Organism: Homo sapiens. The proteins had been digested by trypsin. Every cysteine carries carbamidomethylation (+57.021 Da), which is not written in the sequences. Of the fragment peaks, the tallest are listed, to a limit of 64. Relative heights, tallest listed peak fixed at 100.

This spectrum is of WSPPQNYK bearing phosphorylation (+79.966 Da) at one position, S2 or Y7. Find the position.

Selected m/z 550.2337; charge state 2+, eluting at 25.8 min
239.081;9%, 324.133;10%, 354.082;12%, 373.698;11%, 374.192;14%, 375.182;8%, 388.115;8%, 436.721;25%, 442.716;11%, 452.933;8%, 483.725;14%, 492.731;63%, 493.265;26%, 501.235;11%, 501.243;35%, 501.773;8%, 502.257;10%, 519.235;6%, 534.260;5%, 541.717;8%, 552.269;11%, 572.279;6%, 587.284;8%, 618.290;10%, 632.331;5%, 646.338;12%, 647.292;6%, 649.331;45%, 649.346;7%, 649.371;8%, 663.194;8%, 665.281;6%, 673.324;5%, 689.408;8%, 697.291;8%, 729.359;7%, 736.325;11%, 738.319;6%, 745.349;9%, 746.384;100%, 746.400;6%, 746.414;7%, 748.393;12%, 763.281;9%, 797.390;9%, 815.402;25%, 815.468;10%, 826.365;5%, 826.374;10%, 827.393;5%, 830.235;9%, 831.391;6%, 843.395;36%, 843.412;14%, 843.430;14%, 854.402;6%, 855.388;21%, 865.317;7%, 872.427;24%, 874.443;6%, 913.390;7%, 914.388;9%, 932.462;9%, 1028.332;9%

Position of the modification: S2. Written out: WS(+79.97)PPQNYK. Fits S2, not Y7: b2 at 354.082, y5 at 649.331 and y6 at 746.384.

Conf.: 0.99
Ions assigned: b2 at 354.082; y6^2+ at 373.698; precursor-98^2+ at 501.243; precursor-17^2+ at 541.717; y4 at 552.269; y5 at 649.331; y6-17 at 729.359; y6 at 746.384; y7-98 at 815.402; b7-98 at 855.388; y7 at 913.390